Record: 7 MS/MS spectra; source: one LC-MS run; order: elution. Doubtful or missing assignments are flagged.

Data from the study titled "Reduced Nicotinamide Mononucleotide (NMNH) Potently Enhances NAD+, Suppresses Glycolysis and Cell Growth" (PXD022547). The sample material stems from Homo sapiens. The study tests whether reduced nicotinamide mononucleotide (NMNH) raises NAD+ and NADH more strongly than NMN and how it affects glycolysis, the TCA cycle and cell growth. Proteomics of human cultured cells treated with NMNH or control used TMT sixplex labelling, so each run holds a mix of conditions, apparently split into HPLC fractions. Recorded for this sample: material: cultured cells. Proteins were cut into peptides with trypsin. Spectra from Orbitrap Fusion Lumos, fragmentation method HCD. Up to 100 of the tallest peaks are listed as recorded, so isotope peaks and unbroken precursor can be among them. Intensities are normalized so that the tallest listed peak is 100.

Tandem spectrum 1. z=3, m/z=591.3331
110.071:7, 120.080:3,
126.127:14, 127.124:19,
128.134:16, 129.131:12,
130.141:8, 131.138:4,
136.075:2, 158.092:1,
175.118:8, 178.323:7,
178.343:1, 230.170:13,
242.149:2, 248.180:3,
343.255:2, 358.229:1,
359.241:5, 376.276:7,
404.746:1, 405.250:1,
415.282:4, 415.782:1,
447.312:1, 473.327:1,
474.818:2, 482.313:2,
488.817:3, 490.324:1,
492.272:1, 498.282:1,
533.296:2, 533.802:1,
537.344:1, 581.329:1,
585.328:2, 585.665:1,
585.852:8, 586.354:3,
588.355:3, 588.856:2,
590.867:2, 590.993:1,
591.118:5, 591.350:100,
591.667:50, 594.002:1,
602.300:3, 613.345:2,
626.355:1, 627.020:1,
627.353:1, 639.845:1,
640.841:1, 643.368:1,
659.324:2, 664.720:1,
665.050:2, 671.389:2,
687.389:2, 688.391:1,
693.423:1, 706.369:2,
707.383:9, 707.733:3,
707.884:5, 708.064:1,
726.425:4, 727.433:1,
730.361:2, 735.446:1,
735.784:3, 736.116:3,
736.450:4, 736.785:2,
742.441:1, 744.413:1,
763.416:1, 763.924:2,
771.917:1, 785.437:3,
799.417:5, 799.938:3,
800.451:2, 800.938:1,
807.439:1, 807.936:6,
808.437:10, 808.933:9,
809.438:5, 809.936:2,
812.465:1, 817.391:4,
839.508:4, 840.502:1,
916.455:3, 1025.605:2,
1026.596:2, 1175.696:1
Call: [+229.1629]-QEN[+0.9840]GASVILRDIAR
Probability correct: 99%
Calculated monoisotopic mass: 1770.9791 Da | Precursor error: -0.9 ppm | Explained intensity: 34% | Observed mass: 1770.977 Da
Explained peaks:
m/z 127.124: reporter
m/z 128.134: reporter
m/z 126.127: reporter
m/z 230.170: cleaved tag
m/z 129.131: reporter
m/z 707.383: b11^2
m/z 130.141: reporter
m/z 175.118: y1
m/z 585.852: y11^2
m/z 359.241: y3
m/z 707.884: b11^2 M+1
m/z 726.425: y6-NH3
m/z 839.508: y7-NH3
m/z 131.138: reporter
m/z 817.391: b6
m/z 586.354: y11^2 M+1
m/z 602.300: b3
m/z 916.455: b7
m/z 1025.605: y9-NH3
m/z 659.324: b4
m/z 763.924: b12^2
m/z 730.361: b5
m/z 613.345: y5-NH3
m/z 585.328: precursor-H2O^3
m/z 585.665: precursor-H2O^3 M+1
m/z 643.368: y12^2
m/z 158.092: y1-NH3
m/z 727.433: y6-NH3 M+1
m/z 358.229: b1

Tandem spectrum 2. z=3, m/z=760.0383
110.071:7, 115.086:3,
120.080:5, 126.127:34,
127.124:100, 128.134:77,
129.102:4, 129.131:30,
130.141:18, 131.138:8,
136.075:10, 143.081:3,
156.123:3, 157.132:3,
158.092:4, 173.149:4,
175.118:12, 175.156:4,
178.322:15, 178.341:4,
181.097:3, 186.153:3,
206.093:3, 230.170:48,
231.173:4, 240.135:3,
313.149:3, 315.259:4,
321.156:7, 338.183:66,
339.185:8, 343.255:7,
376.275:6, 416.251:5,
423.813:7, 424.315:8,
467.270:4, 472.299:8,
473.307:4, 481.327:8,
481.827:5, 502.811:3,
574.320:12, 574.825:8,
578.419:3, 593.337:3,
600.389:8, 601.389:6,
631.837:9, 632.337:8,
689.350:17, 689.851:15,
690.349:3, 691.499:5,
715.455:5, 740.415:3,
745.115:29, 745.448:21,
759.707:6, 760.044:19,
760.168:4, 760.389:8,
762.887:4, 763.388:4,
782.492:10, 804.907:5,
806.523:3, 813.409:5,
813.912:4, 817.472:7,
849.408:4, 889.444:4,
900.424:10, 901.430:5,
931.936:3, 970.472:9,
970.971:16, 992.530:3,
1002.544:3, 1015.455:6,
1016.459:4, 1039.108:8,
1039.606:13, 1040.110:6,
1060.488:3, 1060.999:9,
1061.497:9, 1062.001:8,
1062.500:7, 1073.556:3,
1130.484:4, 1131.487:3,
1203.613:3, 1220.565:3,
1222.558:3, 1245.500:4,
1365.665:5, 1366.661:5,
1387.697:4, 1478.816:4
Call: [+229.1629]-WC[+57.0215]K[+229.1629]VDDDFTAQDYR via the M+1 peak
Probability correct: 99%
Calculated monoisotopic mass: 2276.0938 Da | Explained intensity: 64% | Observed mass: 2277.093 Da (M+1 peak)
Explained peaks:
m/z 127.124: reporter
m/z 128.134: reporter
m/z 338.183: y2
m/z 230.170: cleaved tag
m/z 126.127: reporter
m/z 129.131: reporter
m/z 760.044: precursor^3 M+1
m/z 130.141: reporter
m/z 689.350: b7^2
m/z 970.971: b12^2 M+1
m/z 689.851: b7^2 M+1
m/z 574.320: b5^2
m/z 175.118: y1
m/z 900.424: y7
m/z 136.075: immonium Y
m/z 631.837: b6^2
m/z 970.472: b12^2
m/z 339.185: y2 M+1
m/z 574.825: b5^2 M+1
m/z 131.138: reporter
m/z 632.337: b6^2 M+1
m/z 321.156: y2-NH3
m/z 1015.455: y8
m/z 759.707: precursor^3
m/z 901.430: y7 M+1
m/z 804.907: b9-NH3^2
m/z 813.409: b9^2
m/z 120.080: immonium F
m/z 416.251: b1
m/z 1016.459: y8 M+1
m/z 1130.484: y9
m/z 763.388: b8^2 M+1
m/z 231.173: cleaved tag M+1
m/z 813.912: b9^2 M+1
m/z 762.887: b8^2
m/z 467.270: b3^2
m/z 1245.500: y10
m/z 158.092: y1-NH3
m/z 1131.487: y9 M+1
m/z 690.349: b7^2 M+2

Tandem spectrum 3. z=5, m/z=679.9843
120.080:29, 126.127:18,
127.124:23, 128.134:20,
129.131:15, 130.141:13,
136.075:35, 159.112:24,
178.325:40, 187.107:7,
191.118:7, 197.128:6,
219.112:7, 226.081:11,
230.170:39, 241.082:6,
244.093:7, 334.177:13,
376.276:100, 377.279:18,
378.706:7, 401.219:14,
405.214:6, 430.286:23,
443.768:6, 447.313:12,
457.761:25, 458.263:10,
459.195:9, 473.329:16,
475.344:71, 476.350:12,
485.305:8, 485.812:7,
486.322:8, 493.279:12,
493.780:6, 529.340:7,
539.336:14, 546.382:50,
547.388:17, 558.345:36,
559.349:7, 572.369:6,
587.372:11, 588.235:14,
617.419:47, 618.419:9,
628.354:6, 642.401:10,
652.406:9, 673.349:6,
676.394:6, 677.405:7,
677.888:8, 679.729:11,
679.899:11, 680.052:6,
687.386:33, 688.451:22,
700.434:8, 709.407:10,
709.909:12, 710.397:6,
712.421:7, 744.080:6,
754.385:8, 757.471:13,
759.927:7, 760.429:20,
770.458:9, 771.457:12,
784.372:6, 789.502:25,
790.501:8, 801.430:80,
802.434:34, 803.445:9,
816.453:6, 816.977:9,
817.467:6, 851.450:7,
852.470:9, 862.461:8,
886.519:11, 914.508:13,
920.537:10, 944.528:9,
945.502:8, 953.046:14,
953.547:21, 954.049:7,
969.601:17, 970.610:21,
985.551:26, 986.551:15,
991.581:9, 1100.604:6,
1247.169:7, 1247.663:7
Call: [+229.1629]-SLQENIAYGLTQK[+229.1629]PTMEEITAAAVK[+229.1629] via the M+2 peak
Probability correct: 99%
Calculated monoisotopic mass: 3392.8834 Da | Explained intensity: 61% | Observed mass: 3394.885 Da (M+2 peak)
Explained peaks:
m/z 376.276: y1
m/z 801.430: b5
m/z 475.344: y2
m/z 546.382: y3
m/z 617.419: y4
m/z 230.170: cleaved tag
m/z 558.345: b3
m/z 136.075: immonium Y
m/z 802.434: b5 M+1
m/z 687.386: b4
m/z 985.551: b7
m/z 789.502: y6
m/z 127.124: reporter
m/z 430.286: b2
m/z 688.451: y5
m/z 953.547: b13^2 M+1
m/z 128.134: reporter
m/z 126.127: reporter
m/z 377.279: y1 M+1
m/z 547.388: y3 M+1
m/z 129.131: reporter
m/z 986.551: b7 M+1
m/z 588.235: int(PTMEE)
m/z 953.046: b13^2
m/z 914.508: b6
m/z 334.177: int(YGL)
m/z 130.141: reporter
m/z 476.350: y2 M+1
m/z 886.519: a6
m/z 587.372: int(TQK[+229.1629])
m/z 226.081: int(EN-H2O)
m/z 944.528: b13-NH3^2
m/z 803.445: b5 M+2
m/z 618.419: y4 M+1
m/z 790.501: y6 M+1
m/z 486.322: int(QK[+229.1629])
m/z 559.349: b3 M+1
m/z 954.049: b13^2 M+2
m/z 244.093: int(EN)
m/z 405.214: int(IAYG)

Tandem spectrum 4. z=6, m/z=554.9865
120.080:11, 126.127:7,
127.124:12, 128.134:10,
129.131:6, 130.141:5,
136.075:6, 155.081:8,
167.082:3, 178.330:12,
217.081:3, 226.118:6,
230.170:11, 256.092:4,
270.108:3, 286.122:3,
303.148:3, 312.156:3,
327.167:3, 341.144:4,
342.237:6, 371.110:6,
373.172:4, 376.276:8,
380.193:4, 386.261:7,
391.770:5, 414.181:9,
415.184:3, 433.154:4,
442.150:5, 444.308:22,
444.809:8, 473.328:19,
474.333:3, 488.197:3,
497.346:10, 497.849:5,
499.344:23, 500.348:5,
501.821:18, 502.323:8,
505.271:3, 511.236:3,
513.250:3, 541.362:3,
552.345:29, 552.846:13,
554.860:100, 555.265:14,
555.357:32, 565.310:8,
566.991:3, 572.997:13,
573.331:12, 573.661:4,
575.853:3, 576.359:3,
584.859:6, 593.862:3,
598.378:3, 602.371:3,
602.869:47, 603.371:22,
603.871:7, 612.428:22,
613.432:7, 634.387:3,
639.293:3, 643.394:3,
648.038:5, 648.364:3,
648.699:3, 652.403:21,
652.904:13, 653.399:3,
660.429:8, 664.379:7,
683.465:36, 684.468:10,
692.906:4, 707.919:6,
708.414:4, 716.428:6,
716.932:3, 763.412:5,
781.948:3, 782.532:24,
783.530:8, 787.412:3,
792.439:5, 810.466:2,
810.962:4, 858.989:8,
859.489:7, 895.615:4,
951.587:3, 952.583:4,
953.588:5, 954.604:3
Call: [+229.1629]-GVLIAVLDTGVDPGAPGMQVTTDGK[+229.1629]PK[+229.1629] via the M+1 peak
Probability correct: 99%
Calculated monoisotopic mass: 3322.8779 Da | Explained intensity: 64% | Observed mass: 3323.875 Da (M+1 peak)
Explained peaks:
m/z 602.869: y7^2
m/z 683.465: b5
m/z 552.345: y6^2
m/z 782.532: b6
m/z 499.344: b3
m/z 603.371: y7^2 M+1
m/z 612.428: b4
m/z 444.308: y4^2
m/z 652.403: y8^2
m/z 473.328: y2
m/z 501.821: y5^2
m/z 572.997: y12^3
m/z 652.904: y8^2 M+1
m/z 552.846: y6^2 M+1
m/z 127.124: reporter
m/z 573.331: y12^3 M+1
m/z 230.170: cleaved tag
m/z 128.134: reporter
m/z 684.468: b5 M+1
m/z 414.181: int(PGMQ)
m/z 444.809: y4^2 M+1
m/z 376.276: y1
m/z 783.530: b6 M+1
m/z 858.989: y12^2
m/z 155.081: int(PG)
m/z 502.323: y5^2 M+1
m/z 859.489: y12^2 M+1
m/z 603.871: y7^2 M+2
m/z 126.127: reporter
m/z 613.432: b4 M+1
m/z 386.261: b2
m/z 707.919: y9-NH3^2
m/z 129.131: reporter
m/z 716.428: y9^2
m/z 226.118: int(PGA)
m/z 500.348: b3 M+1
m/z 130.141: reporter
m/z 648.038: y15^3
m/z 573.661: y12^3 M+2
m/z 810.962: y11^2 M+1
m/z 380.193: int(PGAPG)
m/z 373.172: int(DTGV)
m/z 341.144: int(DPGA)
m/z 895.615: b7
m/z 708.414: y9-NH3^2 M+1
m/z 513.250: int(PGMQV)
m/z 312.156: int(VDP)
m/z 270.108: int(DPG)
m/z 593.862: y7-H2O^2
m/z 474.333: y2 M+1
m/z 643.394: y8-H2O^2
m/z 217.081: int(DT)
m/z 716.932: y9^2 M+1
m/z 415.184: int(PGMQ) M+1
m/z 511.236: int(PGAPGM)
m/z 286.122: int(PGM)
m/z 781.948: y10^2
m/z 810.466: y11^2

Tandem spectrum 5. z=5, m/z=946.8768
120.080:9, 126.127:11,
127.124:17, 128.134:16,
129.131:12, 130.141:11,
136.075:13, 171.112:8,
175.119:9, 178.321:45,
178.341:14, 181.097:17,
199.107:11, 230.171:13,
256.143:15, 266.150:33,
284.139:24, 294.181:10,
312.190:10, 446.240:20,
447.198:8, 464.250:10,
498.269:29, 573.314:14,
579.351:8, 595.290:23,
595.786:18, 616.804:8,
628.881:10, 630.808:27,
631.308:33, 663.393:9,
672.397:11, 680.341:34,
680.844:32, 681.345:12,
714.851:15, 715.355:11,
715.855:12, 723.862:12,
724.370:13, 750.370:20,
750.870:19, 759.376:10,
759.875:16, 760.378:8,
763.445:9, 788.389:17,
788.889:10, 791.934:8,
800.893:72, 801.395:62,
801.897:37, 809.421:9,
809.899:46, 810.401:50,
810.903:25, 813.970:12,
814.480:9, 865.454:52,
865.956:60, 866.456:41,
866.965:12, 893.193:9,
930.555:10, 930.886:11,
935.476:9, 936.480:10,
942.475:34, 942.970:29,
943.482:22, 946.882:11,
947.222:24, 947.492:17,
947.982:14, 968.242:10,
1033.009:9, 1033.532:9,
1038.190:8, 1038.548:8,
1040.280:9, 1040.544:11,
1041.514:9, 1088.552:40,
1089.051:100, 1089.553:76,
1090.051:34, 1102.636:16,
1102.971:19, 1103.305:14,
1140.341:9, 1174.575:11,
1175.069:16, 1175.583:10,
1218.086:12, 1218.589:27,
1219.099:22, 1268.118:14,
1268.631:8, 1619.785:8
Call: [+229.1629]-DLDFSTSHGAVSATPPAPTLVSGDPWYPWYNWK[+229.1629]QPPER via the M+2 peak
Probability correct: 80%
Runners-up: [+229.1629]-DLDFSTSHGAVSATPPAPTLVSGDPWYPWYN[+0.9840]WK[+229.1629]QPPER via the M+1 peak [15%]
Deamidation and a 13C precursor both add about 1 Da.
Observed mass: 4729.348 Da (M+2 peak)
Explained peaks (best match):
m/z 1089.051: b20-H2O^2
m/z 1089.553: b20-H2O^2 M+1
m/z 800.893: b14-H2O^2
m/z 801.395: b14-H2O^2 M+1
m/z 865.956: y11^2 M+1
m/z 865.454: y11^2
m/z 810.401: b14^2 M+1
m/z 809.899: b14^2
m/z 866.456: y11^2 M+2
m/z 1088.552: y14^2
m/z 801.897: b14-H2O^2 M+2
m/z 680.341: b11^2
m/z 1090.051: b20-H2O^2 M+2
m/z 942.475: b17^2
m/z 631.308: b10^2 M+1
m/z 266.150: int(PPA)
m/z 680.844: b11^2 M+1
m/z 942.970: b17^2 M+1
m/z 498.269: y4
m/z 630.808: b10^2
m/z 1218.589: y17^2 M+1
m/z 810.903: b14^2 M+2
m/z 284.139: int(PW)
m/z 595.290: b9^2
m/z 1219.099: y17^2 M+2
m/z 750.370: b13-H2O^2
m/z 750.870: b13-H2O^2 M+1
m/z 595.786: b9^2 M+1
m/z 181.097: int(TP-H2O)
m/z 127.124: reporter
m/z 759.875: b13^2 M+1
m/z 128.134: reporter
m/z 1175.069: y16^2 M+1
m/z 714.851: b12-H2O^2
m/z 256.143: int(PW-CO)
m/z 1268.118: b24-H2O^2
m/z 573.314: b3
m/z 724.370: b12^2 M+1
m/z 230.171: cleaved tag
m/z 136.075: immonium Y
m/z 681.345: b11^2 M+2
m/z 1218.086: y17^2
m/z 866.965: y11^2 M+3
m/z 715.855: b12-H2O^2 M+2
m/z 129.131: reporter
m/z 723.862: b12^2
m/z 715.355: b12-H2O^2 M+1
m/z 130.141: reporter
m/z 126.127: reporter
m/z 199.107: int(TP)
m/z 1174.575: y16^2
m/z 464.250: int(PPAPT)
m/z 759.376: b13^2
m/z 312.190: int(PTL)
m/z 294.181: int(PTL-H2O)
m/z 120.080: immonium F
m/z 1041.514: b19^2
m/z 175.119: y1
m/z 579.351: int(PAPTLV)
m/z 760.378: b13^2 M+2
m/z 171.112: int(AV)

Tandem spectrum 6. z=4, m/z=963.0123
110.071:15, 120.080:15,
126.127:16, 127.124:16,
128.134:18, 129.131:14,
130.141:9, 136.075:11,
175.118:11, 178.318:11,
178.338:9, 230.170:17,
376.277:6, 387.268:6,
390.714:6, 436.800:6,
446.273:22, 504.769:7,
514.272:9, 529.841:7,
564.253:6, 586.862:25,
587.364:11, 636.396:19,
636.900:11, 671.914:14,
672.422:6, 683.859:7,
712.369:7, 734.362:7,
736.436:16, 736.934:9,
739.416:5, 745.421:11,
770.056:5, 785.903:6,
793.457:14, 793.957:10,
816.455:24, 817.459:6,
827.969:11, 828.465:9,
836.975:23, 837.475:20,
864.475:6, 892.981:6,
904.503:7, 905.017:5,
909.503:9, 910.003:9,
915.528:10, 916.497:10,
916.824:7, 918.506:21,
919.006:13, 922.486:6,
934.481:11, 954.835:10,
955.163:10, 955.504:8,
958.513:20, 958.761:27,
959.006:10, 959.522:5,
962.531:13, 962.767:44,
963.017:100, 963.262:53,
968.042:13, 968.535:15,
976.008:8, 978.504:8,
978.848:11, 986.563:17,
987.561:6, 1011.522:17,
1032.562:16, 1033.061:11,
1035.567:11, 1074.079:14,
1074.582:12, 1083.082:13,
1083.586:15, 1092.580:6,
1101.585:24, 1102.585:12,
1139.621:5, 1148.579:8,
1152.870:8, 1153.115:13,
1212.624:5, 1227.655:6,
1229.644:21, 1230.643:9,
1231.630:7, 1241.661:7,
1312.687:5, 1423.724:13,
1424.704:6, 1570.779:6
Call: [+229.1629]-SVK[+229.1629]VWNVAENSYVETLFGHQDAVAALDALSR via the M+1 peak
Probability correct: 99%
Calculated monoisotopic mass: 3847.0310 Da | Explained intensity: 82% | Observed mass: 3848.020 Da (M+1 peak)
Explained peaks:
m/z 963.017: precursor^4 M+1
m/z 963.262: precursor^4 M+2
m/z 962.767: precursor^4
m/z 958.761: precursor-NH3^4 M+1
m/z 586.862: b6^2
m/z 816.455: y8
m/z 1101.585: y11
m/z 836.975: b11^2
m/z 446.273: y4
m/z 1229.644: y12
m/z 918.506: b12^2
m/z 837.475: b11^2 M+1
m/z 958.513: precursor-NH3^4
m/z 636.396: b7^2
m/z 128.134: reporter
m/z 986.563: y10
m/z 230.170: cleaved tag
m/z 1011.522: b23^3
m/z 127.124: reporter
m/z 126.127: reporter
m/z 736.436: b9^2
m/z 1032.562: b14^2
m/z 110.071: immonium H
m/z 120.080: immonium F
m/z 1083.586: b15^2 M+1
m/z 671.914: b8^2
m/z 1074.079: b15-H2O^2
m/z 129.131: reporter
m/z 793.457: b10^2
m/z 968.042: b13^2
m/z 1423.724: y14
m/z 1083.082: b15^2
m/z 919.006: b12^2 M+1
m/z 1102.585: y11 M+1
m/z 1074.582: b15-H2O^2 M+1
m/z 175.118: y1
m/z 1033.061: b14^2 M+1
m/z 136.075: immonium Y
m/z 636.900: b7^2 M+1
m/z 745.421: y7
m/z 587.364: b6^2 M+1
m/z 827.969: b11-H2O^2
m/z 955.163: b21^3 M+1
m/z 793.957: b10^2 M+1
m/z 915.528: y9
m/z 916.497: b20^3
m/z 959.006: precursor-NH3^4 M+2
m/z 954.835: b21^3
m/z 736.934: b9^2 M+1
m/z 130.141: reporter
m/z 1230.643: y12 M+1
m/z 909.503: b12-H2O^2
m/z 828.465: b11-H2O^2 M+1
m/z 910.003: b12-H2O^2 M+1
m/z 978.504: b22^3
m/z 955.504: b21^3 M+2
m/z 529.841: b5^2
m/z 712.369: y14^2
m/z 1241.661: b18^2
m/z 683.859: y13^2
m/z 916.824: b20^3 M+1
m/z 1570.779: y15
m/z 817.459: y8 M+1
m/z 387.268: b3^2
m/z 892.981: y17^2
m/z 785.903: y15^2
m/z 436.800: b4^2
m/z 987.561: y10 M+1
m/z 1212.624: y12-NH3
m/z 1139.621: b16^2

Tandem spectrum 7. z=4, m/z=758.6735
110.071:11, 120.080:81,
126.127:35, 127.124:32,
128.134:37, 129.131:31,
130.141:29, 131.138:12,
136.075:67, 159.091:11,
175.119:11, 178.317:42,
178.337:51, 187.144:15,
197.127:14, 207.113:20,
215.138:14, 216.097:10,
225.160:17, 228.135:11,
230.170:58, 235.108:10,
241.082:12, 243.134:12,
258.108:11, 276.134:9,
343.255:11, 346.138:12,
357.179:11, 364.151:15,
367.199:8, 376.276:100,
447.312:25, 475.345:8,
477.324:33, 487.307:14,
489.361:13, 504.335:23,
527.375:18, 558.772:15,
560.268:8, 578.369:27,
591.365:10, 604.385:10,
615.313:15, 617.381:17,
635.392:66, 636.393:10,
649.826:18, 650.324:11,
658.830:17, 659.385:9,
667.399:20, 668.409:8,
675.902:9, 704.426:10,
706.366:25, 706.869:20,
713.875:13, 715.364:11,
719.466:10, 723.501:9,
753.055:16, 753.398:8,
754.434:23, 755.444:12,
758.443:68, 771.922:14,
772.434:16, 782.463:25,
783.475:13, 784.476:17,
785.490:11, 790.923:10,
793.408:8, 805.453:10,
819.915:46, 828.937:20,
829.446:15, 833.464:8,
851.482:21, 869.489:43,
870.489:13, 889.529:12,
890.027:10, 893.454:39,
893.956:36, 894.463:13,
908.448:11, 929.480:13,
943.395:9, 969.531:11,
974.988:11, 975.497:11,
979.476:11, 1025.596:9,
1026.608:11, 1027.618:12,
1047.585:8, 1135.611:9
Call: FSELTAEK[+229.1629]LGFAGLVQEISFGTTK[+229.1629]
Probability correct: 99%
Calculated monoisotopic mass: 3030.6683 Da | Precursor error: -1.1 ppm | Explained intensity: 39% | Observed mass: 3030.665 Da
Explained peaks:
m/z 376.276: y1
m/z 120.080: immonium F
m/z 635.392: y4
m/z 230.170: cleaved tag
m/z 869.489: y6
m/z 128.134: reporter
m/z 126.127: reporter
m/z 477.324: y2
m/z 127.124: reporter
m/z 129.131: reporter
m/z 130.141: reporter
m/z 578.369: y3
m/z 782.463: y5
m/z 851.482: y6-H2O
m/z 207.113: a2
m/z 617.381: y4-H2O
m/z 364.151: b3
m/z 870.489: y6 M+1
m/z 131.138: reporter
m/z 346.138: b3-H2O
m/z 357.179: int(VQE)
m/z 235.108: b2
m/z 790.923: b13^2
m/z 636.393: y4 M+1
m/z 1135.611: b8
m/z 276.134: int(GFA)
m/z 560.268: b5-H2O